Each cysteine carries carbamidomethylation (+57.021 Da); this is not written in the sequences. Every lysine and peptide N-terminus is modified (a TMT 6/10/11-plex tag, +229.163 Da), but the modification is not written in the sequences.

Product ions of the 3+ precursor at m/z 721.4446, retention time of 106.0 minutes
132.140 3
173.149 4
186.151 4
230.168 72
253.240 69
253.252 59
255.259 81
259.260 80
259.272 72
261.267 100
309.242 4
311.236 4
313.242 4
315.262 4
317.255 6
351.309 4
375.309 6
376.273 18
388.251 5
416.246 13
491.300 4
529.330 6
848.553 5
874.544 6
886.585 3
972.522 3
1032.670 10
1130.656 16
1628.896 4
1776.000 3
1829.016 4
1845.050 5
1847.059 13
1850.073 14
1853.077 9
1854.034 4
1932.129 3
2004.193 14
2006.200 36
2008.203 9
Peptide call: WLKEDALKDK
Probability: 0.90
Lower-ranked matches: none found
Mods: only the fixed ones; Monoisotopic mass: 2161.3282 Da; Precursor mass error: -7.5 ppm; Intensity explained: 19%; Backbone bonds with an ion: 7 of 9; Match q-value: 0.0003; Precursor neutral mass: 2161.312 Da; Stretches of unproven order: E4-D5, A6-L7
Assignments: {"230.168": "intact tag", "376.273": "y1", "388.251": "a1", "416.246": "b1", "491.300": "y2", "529.330": "b2", "848.553": "y3", "886.585": "b3", "1032.670": "y5", "1130.656": "b5"}

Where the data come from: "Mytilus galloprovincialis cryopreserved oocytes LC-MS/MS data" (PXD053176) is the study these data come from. organism=Mytilus galloprovincialis. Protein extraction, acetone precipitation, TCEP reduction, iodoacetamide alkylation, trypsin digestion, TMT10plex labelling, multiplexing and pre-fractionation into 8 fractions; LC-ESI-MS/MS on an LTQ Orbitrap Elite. Sample conditions: material: oocytes; multiplexed conditions: seawater control, DMSO 1.5 M, ethylene glycol 1.5 M, each cryoprotectant with flash freezing or monitored slow freezing; fraction: 7. The proteins had been digested by trypsin. The instrument in this experiment was LTQ Orbitrap Elite.